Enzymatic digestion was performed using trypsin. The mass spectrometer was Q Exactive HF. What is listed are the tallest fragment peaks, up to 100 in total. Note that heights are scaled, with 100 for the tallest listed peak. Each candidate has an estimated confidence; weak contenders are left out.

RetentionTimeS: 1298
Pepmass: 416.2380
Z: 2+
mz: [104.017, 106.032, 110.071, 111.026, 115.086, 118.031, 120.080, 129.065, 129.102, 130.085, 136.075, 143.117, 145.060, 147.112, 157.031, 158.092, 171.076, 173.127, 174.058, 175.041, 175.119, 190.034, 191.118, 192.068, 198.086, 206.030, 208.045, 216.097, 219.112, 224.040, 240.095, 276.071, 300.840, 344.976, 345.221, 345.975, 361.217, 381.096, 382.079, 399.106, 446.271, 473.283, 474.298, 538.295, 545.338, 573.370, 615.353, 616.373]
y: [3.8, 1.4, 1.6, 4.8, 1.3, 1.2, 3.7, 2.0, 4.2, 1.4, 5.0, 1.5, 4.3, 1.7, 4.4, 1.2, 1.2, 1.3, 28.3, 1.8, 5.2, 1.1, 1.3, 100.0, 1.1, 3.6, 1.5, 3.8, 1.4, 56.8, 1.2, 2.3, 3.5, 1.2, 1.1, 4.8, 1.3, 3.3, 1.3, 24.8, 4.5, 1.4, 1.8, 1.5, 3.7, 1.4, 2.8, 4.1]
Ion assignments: 175.12 -> y1 +R; 345.22 -> y3 +IG; 446.27 -> y4 +T; 545.34 -> y5 +V; 616.37 -> y6 +A; 145.06 -> b2 +SG; 216.10 -> b3 +A; 158.09 -> y1-NH3; 198.09 -> b3-H2O
Proposed sequence: SGAAVTIGR - 0.90
PTMs: none
Theoretical neutral mass: 830.4610 Da
Precursor mass error: +0.5 ppm
Matched intensity: 9%
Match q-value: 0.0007